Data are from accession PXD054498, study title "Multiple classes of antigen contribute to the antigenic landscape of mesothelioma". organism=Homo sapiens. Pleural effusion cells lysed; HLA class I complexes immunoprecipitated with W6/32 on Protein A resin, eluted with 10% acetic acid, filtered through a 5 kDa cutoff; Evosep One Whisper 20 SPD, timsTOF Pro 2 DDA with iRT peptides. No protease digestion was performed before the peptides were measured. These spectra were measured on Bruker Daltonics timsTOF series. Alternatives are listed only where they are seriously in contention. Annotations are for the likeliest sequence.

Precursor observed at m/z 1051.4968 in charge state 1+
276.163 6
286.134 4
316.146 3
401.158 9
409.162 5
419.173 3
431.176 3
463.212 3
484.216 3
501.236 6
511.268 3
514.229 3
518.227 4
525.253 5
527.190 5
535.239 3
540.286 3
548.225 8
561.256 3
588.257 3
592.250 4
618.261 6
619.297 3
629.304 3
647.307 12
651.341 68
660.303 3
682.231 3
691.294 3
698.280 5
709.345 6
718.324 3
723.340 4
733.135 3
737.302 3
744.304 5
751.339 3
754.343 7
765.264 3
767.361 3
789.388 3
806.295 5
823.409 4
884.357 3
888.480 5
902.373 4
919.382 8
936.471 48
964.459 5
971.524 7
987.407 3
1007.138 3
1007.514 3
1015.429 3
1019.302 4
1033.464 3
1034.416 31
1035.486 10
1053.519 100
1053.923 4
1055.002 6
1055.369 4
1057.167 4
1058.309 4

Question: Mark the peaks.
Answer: 276.16 (y2+); 286.13 (b3+); 401.16 (b4+); 535.24 (y4-NH3+); 619.30 (a6+); 629.30 (b6-H2O+); 647.31 (b6+); 651.34 (y5+); 936.47 (y8+); 1033.46 (parent-H2O+)

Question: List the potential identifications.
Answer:
- DAVDVFETR: near certain, 99%